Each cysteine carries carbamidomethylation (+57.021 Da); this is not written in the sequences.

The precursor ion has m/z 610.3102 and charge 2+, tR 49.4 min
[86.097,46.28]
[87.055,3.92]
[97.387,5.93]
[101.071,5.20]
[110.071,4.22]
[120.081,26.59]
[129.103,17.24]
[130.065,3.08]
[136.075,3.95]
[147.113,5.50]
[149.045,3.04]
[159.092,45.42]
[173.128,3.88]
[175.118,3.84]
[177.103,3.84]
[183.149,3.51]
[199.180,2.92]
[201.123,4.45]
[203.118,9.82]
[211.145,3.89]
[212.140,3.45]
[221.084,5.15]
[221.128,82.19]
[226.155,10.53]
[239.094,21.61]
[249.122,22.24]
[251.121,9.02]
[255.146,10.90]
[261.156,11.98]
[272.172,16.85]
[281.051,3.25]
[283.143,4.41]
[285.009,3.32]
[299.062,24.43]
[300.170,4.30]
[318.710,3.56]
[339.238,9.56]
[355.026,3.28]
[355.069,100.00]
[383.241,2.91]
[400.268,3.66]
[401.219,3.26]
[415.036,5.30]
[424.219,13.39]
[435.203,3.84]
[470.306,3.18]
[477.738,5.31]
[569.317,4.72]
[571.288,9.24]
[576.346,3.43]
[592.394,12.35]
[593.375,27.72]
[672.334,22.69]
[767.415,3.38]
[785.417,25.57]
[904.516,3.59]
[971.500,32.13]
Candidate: TFWITFYNK
Confidence in the match: almost certain
Mods: none
Calculated mass: 1218.6073 Da
Precursor mass error: -1.2 ppm
Bond coverage: 7 of 8
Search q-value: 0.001
Observed mass: 1218.606 Da
Residues whose order the peaks leave open: T1-F2
Matched peaks:
mz,ion
221.128,a2
86.097,immonium L/I
159.092,immonium W
971.500,y7
120.081,immonium F
785.417,y6
672.334,y5
249.122,b2
129.103,y1-H2O
424.219,y3
261.156,y2
571.288,y4
147.113,y1
477.738,y7-NH3++
300.170,internal-WI
136.075,immonium Y
87.055,immonium N
435.203,b3
767.415,y6-H2O
401.219,internal-WIT

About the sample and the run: Conditions of this sample: material: salivary glands (mature females); extract: soluble protein, trypsin digest. The proteins had been digested by trypsin. The experiment used Q Exactive Plus as its mass spectrometer.